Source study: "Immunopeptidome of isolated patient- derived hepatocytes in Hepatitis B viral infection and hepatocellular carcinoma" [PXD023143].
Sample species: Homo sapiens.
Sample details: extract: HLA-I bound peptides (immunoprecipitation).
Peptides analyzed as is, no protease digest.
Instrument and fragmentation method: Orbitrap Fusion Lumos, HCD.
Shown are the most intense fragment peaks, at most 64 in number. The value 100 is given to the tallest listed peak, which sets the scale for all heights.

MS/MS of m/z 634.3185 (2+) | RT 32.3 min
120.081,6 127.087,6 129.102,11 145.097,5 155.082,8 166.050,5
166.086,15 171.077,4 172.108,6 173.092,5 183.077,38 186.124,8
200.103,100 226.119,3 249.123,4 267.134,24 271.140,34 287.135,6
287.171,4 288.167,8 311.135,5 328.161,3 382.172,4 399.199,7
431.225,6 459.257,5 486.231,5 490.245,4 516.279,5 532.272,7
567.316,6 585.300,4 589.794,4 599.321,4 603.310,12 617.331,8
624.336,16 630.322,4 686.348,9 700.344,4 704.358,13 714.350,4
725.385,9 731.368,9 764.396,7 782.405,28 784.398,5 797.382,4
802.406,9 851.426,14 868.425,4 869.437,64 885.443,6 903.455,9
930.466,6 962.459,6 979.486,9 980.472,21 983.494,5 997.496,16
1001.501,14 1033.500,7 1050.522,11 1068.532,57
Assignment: AQAQSGTGKTATF, probability 0.99
Modifications: none | Chemical formula: C53H86N16O20 | Mass error: +1.6 ppm | Matched intensity: 76% | Observed mass: 1266.622 Da | Order taken from the database: A1-Q2, K9-T10
Explained peaks: 166.086 = y1 +F | 267.134 = y2 +T | 567.316 = y5 +KTA | 624.336 = y6 +G | 725.385 = y7 +T | 782.405 = y8 +G | 869.437 = y9 +S | 997.496 = y10 +Q | 1068.532 = y11 +A | 200.103 = b2 +AQ | 271.140 = b3 +A | 399.199 = b4 +Q | 486.231 = b5 +S | 930.466 = b10 | 1001.501 = b11 +A | 249.123 = y2-H2O | 764.396 = y8-H2O | 851.426 = y9-H2O | 979.486 = y10-H2O | 980.472 = y10-NH3 | 490.245 = y10-H2O++ | 1050.522 = y11-H2O | 589.794 = y12-H2O++ | 183.077 = b2-NH3 | 382.172 = b4-NH3 | 983.494 = b11-H2O | 172.108 = a2 | 145.097 = internal TA-CO | 155.082 = internal TA-H2O | 173.092 = internal TA | 186.124 = internal GK | 287.135 = internal AQS | 287.171 = internal TGK | 328.161 = internal QAQ | 120.081 = immonium F